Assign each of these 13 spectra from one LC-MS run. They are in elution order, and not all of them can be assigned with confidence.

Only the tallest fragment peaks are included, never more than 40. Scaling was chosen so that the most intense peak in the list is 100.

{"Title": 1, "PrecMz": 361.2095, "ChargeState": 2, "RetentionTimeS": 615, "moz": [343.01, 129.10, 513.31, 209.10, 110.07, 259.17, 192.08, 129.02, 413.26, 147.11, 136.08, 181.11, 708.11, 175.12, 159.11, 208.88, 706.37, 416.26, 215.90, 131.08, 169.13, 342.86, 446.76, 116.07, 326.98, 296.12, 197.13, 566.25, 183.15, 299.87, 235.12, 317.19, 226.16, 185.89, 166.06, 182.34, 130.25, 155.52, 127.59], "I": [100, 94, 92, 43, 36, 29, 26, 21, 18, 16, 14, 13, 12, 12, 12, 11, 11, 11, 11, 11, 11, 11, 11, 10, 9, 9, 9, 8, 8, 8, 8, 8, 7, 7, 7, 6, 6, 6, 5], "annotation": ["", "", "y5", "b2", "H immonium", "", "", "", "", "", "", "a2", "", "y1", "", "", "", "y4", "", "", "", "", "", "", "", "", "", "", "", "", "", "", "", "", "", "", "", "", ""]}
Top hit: HAPAIGR
Match probability: 0.30
Observed mass: 720.404 Da

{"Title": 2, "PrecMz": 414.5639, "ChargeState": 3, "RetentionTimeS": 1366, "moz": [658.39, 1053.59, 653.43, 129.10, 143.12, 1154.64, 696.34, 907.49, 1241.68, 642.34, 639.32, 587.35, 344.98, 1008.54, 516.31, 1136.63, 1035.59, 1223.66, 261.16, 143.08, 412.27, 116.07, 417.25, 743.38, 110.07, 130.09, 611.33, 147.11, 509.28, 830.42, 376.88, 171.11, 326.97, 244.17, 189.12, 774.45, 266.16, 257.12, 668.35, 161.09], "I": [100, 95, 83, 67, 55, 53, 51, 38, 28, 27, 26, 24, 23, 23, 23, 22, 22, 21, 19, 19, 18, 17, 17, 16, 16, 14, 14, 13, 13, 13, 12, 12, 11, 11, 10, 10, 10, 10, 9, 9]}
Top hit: unidentified
Observed mass: 1240.670 Da

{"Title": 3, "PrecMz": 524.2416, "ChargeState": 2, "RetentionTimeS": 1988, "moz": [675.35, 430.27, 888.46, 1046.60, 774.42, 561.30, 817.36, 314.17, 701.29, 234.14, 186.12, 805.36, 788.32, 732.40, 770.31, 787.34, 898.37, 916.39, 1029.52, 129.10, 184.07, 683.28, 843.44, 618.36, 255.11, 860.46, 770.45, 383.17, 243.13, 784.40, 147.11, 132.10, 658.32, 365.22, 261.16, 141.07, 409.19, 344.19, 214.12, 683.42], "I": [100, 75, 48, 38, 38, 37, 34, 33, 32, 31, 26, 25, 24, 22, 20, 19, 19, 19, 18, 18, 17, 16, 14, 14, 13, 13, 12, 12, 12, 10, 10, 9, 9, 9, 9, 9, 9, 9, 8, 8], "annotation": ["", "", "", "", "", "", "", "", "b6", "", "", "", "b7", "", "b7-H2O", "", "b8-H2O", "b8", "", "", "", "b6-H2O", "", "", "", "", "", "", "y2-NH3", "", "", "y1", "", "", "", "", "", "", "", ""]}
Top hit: SPYHSESQL
Match probability: 0.80
Observed mass: 1046.469 Da
Likely co-fragmented peptide: GTNVNMPVSK, charge 2, m/z 523.77; its peaks: y1 147.11, y2 234.14, y4 430.27, y5 561.30, y6 675.35, y7 774.42, y8 888.46

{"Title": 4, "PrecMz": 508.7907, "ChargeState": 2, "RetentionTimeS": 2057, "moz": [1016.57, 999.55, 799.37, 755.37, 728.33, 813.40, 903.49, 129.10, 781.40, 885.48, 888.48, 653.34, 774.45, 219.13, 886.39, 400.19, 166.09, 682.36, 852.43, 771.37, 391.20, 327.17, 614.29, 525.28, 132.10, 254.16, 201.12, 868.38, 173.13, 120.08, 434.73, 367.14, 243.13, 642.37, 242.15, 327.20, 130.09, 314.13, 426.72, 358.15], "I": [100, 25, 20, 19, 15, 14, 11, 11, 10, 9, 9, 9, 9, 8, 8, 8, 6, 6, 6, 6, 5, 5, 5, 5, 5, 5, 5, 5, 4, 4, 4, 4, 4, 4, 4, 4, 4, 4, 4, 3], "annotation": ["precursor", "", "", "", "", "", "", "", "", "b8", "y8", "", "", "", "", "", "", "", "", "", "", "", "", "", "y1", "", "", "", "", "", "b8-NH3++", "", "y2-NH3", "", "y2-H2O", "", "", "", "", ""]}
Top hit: KGNTKDLQL
Match probability: 0.50
Observed mass: 1015.567 Da

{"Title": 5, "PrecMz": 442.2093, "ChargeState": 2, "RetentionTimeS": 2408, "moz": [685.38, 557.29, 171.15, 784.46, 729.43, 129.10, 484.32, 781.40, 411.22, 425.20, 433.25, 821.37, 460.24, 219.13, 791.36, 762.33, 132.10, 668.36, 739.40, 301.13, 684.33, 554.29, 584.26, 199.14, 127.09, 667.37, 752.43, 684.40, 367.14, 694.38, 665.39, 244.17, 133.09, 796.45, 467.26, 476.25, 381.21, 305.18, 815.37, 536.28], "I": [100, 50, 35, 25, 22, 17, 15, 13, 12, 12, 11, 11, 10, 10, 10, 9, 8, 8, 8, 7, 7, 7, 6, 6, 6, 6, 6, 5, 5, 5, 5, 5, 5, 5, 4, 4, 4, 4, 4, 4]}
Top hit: unassigned
Observed mass: 882.404 Da

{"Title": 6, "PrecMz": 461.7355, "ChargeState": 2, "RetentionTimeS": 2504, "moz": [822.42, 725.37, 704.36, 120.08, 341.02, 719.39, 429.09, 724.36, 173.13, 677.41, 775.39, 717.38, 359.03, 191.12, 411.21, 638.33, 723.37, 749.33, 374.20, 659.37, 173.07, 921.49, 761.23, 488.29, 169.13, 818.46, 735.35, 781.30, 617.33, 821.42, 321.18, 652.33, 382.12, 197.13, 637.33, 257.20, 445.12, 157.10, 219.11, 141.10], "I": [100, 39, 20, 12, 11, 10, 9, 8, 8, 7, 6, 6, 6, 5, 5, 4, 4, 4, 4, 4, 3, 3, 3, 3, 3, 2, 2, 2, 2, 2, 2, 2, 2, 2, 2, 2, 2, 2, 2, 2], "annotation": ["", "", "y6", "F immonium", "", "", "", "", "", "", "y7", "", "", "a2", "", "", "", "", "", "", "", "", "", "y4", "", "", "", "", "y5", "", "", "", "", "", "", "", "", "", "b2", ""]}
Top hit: FASEAREI
Match probability: 0.90
Formula: C40H63N11O14 | Protein's organism: Homo sapiens | Observed mass: 921.456 Da

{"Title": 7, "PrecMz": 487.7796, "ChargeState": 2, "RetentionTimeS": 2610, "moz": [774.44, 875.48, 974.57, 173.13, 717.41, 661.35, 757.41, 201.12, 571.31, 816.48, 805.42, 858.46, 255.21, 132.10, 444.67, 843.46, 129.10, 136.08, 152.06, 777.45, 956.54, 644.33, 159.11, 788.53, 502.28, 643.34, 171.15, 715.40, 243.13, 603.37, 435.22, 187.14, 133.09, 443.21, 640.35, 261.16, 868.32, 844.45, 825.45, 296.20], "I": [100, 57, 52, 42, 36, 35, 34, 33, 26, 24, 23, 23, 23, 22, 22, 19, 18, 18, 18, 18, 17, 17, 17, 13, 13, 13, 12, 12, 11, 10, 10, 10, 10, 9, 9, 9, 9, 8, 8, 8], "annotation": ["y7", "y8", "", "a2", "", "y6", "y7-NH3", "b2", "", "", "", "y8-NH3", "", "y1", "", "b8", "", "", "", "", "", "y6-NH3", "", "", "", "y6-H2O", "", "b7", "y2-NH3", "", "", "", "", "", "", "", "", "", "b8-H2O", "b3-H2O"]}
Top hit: VTIKEGSQL
Match probability: 0.95
Formula: C42H75N11O15 | Protein's organism: Homo sapiens | Observed mass: 973.545 Da

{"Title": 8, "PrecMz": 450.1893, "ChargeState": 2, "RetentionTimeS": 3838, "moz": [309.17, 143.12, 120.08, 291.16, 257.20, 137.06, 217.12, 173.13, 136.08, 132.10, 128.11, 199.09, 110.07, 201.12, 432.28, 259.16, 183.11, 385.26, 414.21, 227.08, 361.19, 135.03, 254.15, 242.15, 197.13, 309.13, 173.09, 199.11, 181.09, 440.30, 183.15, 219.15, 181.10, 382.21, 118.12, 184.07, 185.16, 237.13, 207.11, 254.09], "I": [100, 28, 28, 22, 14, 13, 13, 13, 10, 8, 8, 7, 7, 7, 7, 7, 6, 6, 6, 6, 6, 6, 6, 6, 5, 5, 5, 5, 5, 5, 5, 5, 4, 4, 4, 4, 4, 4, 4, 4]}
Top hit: unassigned
Observed mass: 898.364 Da

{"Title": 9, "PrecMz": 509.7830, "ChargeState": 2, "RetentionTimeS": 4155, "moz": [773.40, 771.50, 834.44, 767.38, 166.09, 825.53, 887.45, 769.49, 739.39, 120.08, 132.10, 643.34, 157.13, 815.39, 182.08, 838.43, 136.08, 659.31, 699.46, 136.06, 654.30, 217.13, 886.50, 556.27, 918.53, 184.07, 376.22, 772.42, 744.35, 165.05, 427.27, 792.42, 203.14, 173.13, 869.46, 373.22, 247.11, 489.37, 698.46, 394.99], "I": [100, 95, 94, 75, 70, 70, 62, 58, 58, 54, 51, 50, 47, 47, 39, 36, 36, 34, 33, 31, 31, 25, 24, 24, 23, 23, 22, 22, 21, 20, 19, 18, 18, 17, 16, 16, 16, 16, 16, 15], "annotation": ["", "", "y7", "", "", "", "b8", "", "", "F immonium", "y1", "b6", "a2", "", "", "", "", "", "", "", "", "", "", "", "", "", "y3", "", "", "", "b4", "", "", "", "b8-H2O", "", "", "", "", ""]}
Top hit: ALNKSEPFL
Match probability: 0.70
Observed mass: 1017.551 Da

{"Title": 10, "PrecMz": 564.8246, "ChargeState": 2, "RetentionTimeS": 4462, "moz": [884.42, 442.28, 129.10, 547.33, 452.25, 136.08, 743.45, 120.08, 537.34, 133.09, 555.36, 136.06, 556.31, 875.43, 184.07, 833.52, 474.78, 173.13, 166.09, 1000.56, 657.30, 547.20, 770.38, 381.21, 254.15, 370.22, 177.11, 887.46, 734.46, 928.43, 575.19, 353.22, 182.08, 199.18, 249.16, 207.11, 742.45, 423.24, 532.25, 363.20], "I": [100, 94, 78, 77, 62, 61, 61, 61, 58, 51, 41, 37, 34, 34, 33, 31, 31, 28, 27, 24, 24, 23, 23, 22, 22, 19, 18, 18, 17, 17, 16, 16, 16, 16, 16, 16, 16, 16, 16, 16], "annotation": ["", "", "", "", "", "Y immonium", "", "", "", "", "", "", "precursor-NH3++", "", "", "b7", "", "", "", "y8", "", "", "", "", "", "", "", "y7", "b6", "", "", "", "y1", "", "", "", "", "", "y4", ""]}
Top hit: KLLELHVNY
Match probability: 0.98
Formula: C53H85N13O14 | Protein's organism: Homo sapiens | Observed mass: 1127.635 Da

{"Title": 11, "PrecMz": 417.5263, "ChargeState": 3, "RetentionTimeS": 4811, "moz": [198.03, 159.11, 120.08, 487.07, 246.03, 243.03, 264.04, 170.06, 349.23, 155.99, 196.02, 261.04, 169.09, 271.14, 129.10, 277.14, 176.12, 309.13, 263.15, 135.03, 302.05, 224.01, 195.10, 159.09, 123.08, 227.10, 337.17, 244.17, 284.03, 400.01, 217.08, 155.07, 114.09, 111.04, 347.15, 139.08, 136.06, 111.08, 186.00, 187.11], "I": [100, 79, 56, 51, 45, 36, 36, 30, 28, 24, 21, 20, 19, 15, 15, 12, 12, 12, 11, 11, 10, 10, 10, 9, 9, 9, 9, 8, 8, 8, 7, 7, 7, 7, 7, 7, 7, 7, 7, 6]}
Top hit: no reliable match
Observed mass: 1249.557 Da

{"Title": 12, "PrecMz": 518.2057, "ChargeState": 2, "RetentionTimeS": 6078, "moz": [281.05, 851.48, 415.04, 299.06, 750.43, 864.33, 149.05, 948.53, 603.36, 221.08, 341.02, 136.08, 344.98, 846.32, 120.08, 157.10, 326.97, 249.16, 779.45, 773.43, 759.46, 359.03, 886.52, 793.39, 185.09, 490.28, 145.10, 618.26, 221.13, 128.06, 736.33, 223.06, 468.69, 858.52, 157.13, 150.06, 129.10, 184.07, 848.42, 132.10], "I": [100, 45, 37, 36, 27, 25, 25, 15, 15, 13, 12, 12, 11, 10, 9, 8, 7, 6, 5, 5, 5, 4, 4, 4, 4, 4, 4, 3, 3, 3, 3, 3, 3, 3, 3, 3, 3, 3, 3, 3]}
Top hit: no peptide assigned
Observed mass: 1034.397 Da
Part of the spectrum fits: SPTFLRALM, charge 2, m/z 518.29; its peaks: y1 150.06, b2 185.09, y4 490.28, y5 603.36, y6 750.43, b7 773.43, y7 851.48, b8 886.52, y8 948.53

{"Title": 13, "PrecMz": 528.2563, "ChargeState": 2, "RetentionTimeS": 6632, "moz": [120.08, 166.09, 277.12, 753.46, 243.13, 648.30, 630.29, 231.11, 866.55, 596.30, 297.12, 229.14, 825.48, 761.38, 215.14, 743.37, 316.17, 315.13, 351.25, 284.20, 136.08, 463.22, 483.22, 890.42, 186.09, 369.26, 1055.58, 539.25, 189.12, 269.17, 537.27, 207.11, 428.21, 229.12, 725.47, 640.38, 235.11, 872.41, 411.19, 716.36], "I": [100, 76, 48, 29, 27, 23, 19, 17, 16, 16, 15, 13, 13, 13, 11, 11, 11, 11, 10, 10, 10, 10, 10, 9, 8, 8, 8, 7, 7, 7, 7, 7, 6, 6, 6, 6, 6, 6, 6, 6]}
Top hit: no reliable match
Observed mass: 1054.498 Da

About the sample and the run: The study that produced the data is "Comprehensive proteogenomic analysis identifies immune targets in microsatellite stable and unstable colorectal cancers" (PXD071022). organism=Homo sapiens. Sample details: material: primary tumor tissue (colon); clinical group: gastrointestinal stromal tumor; extract: HLA class I peptides (W6/32 immunoprecipitation). The workflow contained no protease digestion step. The spectra were recorded on Orbitrap Ascend.